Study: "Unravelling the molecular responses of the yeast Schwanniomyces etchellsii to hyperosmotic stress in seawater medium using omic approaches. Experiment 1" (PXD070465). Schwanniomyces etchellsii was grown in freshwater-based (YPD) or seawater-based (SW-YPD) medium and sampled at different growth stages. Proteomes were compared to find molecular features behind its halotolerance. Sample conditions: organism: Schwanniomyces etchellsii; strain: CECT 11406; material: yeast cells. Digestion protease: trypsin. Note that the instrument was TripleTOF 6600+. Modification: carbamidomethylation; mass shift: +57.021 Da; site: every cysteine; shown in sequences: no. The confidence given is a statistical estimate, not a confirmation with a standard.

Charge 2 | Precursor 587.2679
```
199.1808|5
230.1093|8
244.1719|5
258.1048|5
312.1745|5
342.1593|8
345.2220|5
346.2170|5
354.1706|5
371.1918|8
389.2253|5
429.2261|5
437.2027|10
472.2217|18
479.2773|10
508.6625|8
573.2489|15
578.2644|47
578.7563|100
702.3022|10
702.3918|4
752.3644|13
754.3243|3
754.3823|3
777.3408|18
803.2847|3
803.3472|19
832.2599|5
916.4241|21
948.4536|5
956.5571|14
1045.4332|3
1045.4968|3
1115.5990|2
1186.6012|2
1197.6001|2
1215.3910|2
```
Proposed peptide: QELTETCHR - confident
Calculated monoisotopic mass: 1172.5244 Da
Mass error: -2.7 ppm
Bond coverage: 5 of 8
Observed mass: 1172.521 Da
Fragment ions: 230.1093 is a2, 258.1048 is b2, 312.1745 is y2, 354.1706 is b3-NH3, 371.1918 is b3, 573.2489 is y4, 578.2644 is precursor-H2O++, 578.7563 is precursor-NH3++, 702.3022 is y5, 803.3472 is y6, 916.4241 is y7